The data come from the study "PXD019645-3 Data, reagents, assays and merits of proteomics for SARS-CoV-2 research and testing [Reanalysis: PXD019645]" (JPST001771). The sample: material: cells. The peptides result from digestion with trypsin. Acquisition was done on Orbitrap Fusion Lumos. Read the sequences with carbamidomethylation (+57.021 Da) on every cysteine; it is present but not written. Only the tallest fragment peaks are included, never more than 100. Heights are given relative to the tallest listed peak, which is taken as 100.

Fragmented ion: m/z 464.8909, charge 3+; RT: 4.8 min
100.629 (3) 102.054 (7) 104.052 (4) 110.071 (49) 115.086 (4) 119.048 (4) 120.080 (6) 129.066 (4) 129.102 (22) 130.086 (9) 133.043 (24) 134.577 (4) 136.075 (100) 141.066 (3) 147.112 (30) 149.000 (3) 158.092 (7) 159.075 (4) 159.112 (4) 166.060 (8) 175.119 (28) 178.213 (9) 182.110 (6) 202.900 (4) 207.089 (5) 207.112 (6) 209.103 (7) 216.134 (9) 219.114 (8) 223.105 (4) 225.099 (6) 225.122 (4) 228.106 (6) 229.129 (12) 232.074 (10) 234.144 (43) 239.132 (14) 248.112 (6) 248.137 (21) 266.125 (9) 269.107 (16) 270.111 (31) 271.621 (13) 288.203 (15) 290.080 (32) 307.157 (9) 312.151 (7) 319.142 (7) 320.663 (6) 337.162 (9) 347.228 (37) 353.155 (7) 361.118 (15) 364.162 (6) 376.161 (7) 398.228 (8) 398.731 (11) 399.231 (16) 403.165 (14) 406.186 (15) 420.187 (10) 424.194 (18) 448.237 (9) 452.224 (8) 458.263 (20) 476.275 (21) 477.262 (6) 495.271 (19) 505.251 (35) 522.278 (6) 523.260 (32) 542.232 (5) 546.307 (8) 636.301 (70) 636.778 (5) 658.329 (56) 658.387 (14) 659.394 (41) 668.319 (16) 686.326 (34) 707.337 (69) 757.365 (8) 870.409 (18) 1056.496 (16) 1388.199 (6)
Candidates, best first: {"AGAHSVYACELSK": 0.98}
Modified residues: only the fixed ones | Elemental formula: C59H93N17O20S | Precursor error: +0.4 ppm | Share of listed intensity explained: 65% | Bond coverage: 10 of 12 | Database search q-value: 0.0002
Fragment assignments: imm. E 102.05, imm. H 110.07, b2+ 129.07, y1-H2O+ 129.10, y1-NH3+ 130.09, imm. C(cam) 133.04, imm. Y 136.08, y1+ 147.11, internal-HS-H2O 207.09, internal-AH 209.10, y2-H2O+ 216.13, internal-HS 225.10, internal-AC 232.07, y2+ 234.14, internal-GAH 266.13, internal-CE 290.08, b4+ 337.16, y3+ 347.23, internal-GAHS 353.16, internal-ACE 361.12, internal-CEL 403.17, b5-H2O+ 406.19, b5+ 424.19, y4-H2O+ 458.26, y4+ 476.28, b6-H2O+ 505.25, b6+ 523.26, y5+ 636.30, a7+ 658.33, b7-H2O+ 668.32, b7+ 686.33, y6+ 707.34, b8+ 757.37, y7+ 870.41, y9+ 1056.50